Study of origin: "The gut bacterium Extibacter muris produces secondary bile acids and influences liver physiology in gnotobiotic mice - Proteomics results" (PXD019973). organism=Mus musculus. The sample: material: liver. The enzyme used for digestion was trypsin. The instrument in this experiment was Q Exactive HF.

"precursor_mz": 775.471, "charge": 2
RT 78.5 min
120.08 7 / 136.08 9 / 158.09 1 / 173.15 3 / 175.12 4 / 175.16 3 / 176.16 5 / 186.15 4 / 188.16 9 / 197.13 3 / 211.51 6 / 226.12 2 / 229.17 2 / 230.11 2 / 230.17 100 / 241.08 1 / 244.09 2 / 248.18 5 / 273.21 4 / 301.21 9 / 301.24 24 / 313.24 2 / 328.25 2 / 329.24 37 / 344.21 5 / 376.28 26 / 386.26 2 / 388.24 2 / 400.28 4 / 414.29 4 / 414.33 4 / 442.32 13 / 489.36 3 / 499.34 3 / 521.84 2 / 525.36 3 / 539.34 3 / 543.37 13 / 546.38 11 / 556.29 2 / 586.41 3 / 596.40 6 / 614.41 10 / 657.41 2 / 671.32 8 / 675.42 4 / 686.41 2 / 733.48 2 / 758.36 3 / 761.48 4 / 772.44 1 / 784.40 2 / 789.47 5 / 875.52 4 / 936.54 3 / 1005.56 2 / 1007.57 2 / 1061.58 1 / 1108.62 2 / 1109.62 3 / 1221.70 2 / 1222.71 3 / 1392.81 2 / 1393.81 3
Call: [TMT6plex]-VITAFNEGLK[TMT6plex] (prob. 0.99)
Chemical formula: C66[13C]8H122N14[15N]2O19; Intensity explained: 70%; Cleavages seen: 9 of 9; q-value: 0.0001; Precursor neutral mass: 1548.927 Da; Order not shown by the fragments: none
Peaks accounted for:
230.17,cleaved tag
329.24,b1
376.28,y1
301.24,a1
442.32,b2
543.37,b3
546.38,y3
614.41,b4
120.08,imm F
596.40,b4-H2O
789.47,y5
761.48,b5
414.33,a2
675.42,y4
875.52,b6
1109.62,y8 isotope
525.36,b3-H2O
936.54,y6
586.41,a4
489.36,y2
1108.62,y8
1007.57,y7
733.48,a5
244.09,internal-NE
657.41,y4-H2O
1221.70,y9
1061.58,b8
772.44,y5-NH3